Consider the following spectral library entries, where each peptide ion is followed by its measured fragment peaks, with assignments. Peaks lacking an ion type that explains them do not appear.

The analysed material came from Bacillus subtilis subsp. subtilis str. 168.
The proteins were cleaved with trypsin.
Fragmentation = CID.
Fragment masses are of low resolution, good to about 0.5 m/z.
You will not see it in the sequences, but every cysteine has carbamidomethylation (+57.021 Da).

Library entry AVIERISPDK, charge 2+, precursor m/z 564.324
262.16 <38> "y2";
284.12 <52> "b3";
359.13 <433> "y3";
360.26 <62> "y3 iso1";
413.29 <38> "b4";
446.27 <136> "y4";
447.40 <44> "y4 iso1";
479.38 <688> "y8^2";
528.76 <132> "y9^2";
552.35 <31> "b5-NH3";
555.72 <1000> "prec-H2O^2";
569.43 <76> "b5";
654.40 <48> "a6";
682.51 <179> "b6";
683.61 <49> "b6 iso1";
715.43 <117> "y6";
716.50 <64> "y6 iso1";
751.39 <67> "b7-H2O";
769.47 <790> "b7";
770.45 <284> "b7 iso1";
844.46 <161> "y7";
845.56 <71> "y7 iso1";
939.56 <40> "y8-H2O";
957.54 <354> "y8";
958.61 <155> "y8 iso1";
981.52 <506> "b9";
982.53 <206> "b9 iso1"
ID confidence: confident

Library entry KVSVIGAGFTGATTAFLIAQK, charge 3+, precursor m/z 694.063
346.26 <241> "y3";
459.24 <438> "y4";
527.36 <257> "b5";
572.34 <416> "y5";
595.43 <272> "b13^2";
719.50 <857> "y6";
720.55 <187> "y6 iso1";
755.05 <161> "b16^2";
777.41 <182> "y16^2";
790.65 <1000> "y7";
791.58 <176> "y7 iso1";
811.62 <461> "b17^2";
859.18 <720> "b18-H2O^2";
867.93 <418> "b18^2";
891.61 <223> "y8";
903.75 <390> "b19^2";
992.56 <318> "y9"
ID confidence: confident